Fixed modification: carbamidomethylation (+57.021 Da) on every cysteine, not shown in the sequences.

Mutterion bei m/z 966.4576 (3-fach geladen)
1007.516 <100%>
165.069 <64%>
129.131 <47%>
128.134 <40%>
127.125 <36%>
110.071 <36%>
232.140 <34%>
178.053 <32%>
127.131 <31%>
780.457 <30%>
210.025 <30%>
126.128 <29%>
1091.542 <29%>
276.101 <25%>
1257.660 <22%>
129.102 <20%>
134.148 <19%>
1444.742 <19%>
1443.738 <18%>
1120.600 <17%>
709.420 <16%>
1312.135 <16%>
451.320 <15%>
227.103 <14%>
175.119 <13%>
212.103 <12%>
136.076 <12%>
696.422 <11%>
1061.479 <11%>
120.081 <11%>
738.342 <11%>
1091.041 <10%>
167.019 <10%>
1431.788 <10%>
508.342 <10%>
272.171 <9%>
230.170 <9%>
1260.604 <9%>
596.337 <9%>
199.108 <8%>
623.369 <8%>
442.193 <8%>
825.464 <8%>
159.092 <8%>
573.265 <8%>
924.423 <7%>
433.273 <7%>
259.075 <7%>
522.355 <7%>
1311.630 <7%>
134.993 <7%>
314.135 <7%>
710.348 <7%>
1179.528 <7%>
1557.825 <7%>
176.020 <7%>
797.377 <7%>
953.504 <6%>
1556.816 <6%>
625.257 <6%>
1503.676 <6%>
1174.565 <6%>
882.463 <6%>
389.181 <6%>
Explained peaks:
ion	m/z
y1	175.12
y2	232.14
y6	710.35
y7	797.38
y9	1007.52
y10	1120.60
y11	1257.66
y12	1443.74
y13	1556.82
y19^2	1091.04
y23^2	1311.63
b2	276.10
b2-CH4SO	212.10
b2-NH3	259.08
PES internal	314.14
QPES internal	442.19
PSDTSH internal	625.26
imm. H	110.07
imm. Y	136.08
imm. W	159.09
y23^2+i	1312.14
y12+i	1444.74
y13+i	1557.83
Best hit: M(+15.99)QPESQPSDTSHLWHIPISYVTDGR
Conf.: 90%
PTMs: oxidation on M1 | Theoretical neutral mass: 2896.3450 Da | Bond coverage: 11 of 24 | Species: Mus musculus | Observed mass: 2896.351 Da

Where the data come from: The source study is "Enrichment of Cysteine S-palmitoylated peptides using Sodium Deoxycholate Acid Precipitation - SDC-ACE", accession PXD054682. The study's record names Acyrthosiphon pisum and Mus musculus. The sample: material: tissue membrane protein fraction (pooled TMT mix of six tissues); tmt channels: kidney, heart, brain, liver, brown adipose tissue, white adipose tissue (2 replicates each), tissue mixture; extract: SDC-ACE enriched de-palmitoylated peptides; method: TMTpro labelling, high pH RP fractionation, Orbitrap Exploris 480, HCD; fraction: high pH fraction 01. Digestion: trypsin. Fragmentation | HCD.